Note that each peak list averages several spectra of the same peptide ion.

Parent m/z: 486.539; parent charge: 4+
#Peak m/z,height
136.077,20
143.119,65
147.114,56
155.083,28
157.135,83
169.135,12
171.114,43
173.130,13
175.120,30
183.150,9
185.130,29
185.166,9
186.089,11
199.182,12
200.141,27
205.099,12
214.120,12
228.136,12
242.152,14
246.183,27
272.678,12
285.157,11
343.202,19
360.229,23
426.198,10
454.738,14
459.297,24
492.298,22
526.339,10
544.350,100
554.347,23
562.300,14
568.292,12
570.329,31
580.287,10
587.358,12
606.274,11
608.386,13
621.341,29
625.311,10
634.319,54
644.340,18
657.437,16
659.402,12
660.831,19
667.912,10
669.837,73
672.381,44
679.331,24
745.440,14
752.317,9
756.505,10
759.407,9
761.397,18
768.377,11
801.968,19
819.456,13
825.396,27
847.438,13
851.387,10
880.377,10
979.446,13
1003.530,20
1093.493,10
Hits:
#1 ALGVGEVKFTGQVLPTAKK (very likely, 90%)
Calculated monoisotopic mass: 1942.1251 Da; Residues whose order the peaks leave open: A1-L2, G5-V7, K8-Q12, P15-K18
Peak annotations: 147.11 = y1, 157.14 = a2, 185.13 = b2, 214.12 = internal GVG, 242.15 = b3, 272.68 = y5^2+, 285.16 = internal GQV, 526.34 = y5-H2O, 544.35 = y5, 657.44 = y6, 659.40 = y12^2+, 756.51 = y7, 801.97 = y15^2+

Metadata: Species sampled: Escherichia coli. Precursors were fragmented using HCD.